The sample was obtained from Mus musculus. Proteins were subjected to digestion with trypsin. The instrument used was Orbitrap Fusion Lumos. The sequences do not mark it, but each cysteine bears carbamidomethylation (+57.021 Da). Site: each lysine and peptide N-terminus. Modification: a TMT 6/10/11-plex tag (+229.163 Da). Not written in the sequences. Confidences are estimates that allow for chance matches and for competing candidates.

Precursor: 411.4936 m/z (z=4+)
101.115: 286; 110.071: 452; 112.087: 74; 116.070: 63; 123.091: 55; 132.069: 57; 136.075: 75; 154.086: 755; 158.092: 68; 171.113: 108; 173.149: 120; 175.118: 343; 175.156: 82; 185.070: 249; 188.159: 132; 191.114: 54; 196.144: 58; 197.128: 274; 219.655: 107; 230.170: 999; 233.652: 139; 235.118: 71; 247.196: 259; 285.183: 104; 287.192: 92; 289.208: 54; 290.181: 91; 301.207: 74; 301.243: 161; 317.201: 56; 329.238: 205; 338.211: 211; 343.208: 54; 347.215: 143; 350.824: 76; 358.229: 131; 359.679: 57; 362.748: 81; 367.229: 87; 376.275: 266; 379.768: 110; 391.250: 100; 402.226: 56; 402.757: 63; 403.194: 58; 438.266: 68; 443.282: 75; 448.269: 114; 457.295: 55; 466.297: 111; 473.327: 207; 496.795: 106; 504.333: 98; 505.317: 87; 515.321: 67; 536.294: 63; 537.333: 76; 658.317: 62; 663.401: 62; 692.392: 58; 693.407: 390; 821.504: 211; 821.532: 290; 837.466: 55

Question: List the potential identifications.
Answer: VHANPHERPK
P(correct): 99%

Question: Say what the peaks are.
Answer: 110.07 is immonium H, 112.09 is immonium R-NH3, 230.17 is intact tag, 233.65 is b2++, 301.24 is a1, 329.24 is b1, 376.28 is y1, 448.27 is y5++, 466.30 is b2, 473.33 is y2, 496.80 is y6++, 537.33 is b3

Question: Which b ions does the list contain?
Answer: b1, b2 and b3.

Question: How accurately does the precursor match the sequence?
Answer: Since the calculated m/z is 411.4940, the error works out to -1.0 ppm.

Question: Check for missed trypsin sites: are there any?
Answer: None.